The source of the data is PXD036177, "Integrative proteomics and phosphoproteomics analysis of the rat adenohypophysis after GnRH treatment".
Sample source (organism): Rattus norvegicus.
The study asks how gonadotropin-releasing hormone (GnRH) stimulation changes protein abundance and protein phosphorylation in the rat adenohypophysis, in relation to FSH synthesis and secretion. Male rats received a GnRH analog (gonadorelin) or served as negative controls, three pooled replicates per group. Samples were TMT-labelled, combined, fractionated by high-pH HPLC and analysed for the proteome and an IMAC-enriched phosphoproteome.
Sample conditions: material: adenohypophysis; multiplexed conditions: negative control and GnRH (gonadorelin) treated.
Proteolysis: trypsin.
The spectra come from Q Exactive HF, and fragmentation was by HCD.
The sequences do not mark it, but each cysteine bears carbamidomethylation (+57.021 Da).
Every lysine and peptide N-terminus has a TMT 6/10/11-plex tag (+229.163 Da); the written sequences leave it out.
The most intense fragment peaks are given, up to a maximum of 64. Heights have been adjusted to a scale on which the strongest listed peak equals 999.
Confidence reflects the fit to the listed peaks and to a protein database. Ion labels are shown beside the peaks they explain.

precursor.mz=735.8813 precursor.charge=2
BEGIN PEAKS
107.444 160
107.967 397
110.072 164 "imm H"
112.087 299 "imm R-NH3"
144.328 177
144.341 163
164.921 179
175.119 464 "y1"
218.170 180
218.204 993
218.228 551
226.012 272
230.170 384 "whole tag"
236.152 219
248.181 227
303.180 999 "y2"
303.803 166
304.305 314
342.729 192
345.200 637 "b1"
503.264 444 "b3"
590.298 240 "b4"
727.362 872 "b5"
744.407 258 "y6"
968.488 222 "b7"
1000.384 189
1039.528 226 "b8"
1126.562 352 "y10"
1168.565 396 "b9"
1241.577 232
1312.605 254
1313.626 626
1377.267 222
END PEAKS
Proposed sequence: DASSHLQAEQR
P(correct): 99%
PTMs: only the fixed ones | Elemental formula: C57[13C]4H100N19[15N]O22 | Explained intensity: 51% | Backbone bonds with an ion: 8 of 10 | Order not shown by the fragments: A2-S3, L6-Q7